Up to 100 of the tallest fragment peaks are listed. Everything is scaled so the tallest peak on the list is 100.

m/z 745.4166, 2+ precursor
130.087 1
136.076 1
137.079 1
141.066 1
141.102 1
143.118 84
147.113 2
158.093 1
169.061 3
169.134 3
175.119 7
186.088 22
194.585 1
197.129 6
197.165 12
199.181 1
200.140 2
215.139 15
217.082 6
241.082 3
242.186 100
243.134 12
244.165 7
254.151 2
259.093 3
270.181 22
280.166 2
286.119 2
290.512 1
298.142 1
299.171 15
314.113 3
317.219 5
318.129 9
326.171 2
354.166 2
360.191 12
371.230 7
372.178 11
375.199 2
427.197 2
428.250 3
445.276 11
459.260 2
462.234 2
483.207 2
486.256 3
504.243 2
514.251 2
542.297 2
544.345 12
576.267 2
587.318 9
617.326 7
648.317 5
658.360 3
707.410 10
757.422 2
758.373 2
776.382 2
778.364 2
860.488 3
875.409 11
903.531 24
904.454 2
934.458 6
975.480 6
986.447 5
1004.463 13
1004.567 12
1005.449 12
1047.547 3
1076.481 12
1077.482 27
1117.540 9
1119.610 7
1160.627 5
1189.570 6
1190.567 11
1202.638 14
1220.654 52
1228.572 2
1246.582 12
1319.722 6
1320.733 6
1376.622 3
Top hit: [+57.0215]-LVTDTPVYVQAVK
Estimated probability: 0.80
Alternatives: none of these (0.20)
Measured neutral mass: 1488.819 Da
Annotation:
m/z 242.186: a2
m/z 143.118: a1
m/z 1220.654: y11
m/z 903.531: y8
m/z 270.181: b2
m/z 299.171: int. VQA
m/z 1202.638: y11-H2O
m/z 360.191: int. PVY
m/z 544.345: y5
m/z 445.276: y4
m/z 707.410: y6
m/z 318.129: int. TDT
m/z 587.318: int. PVYVQ
m/z 1119.610: y10
m/z 371.230: b3
m/z 197.129: int. PV
m/z 217.082: int. TD
m/z 1320.733: y12 isotope
m/z 1319.722: y12
m/z 317.219: y3
m/z 428.250: y4-NH3
m/z 658.360: int. PVYVQA
m/z 486.256: b4
m/z 169.134: int. PV-CO
m/z 459.260: int. PVYV
m/z 147.113: y1
m/z 462.234: int. YVQA
m/z 136.076: imm. Y
m/z 130.087: y1-NH3

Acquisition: In terms of species, the sample is from Mus musculus. Sample conditions: material: soleus muscle fiber sarcoplasm, laser-microdissected; extract: tryptic digest. Enzymatic digestion was performed using trypsin. Acquired on Q Exactive.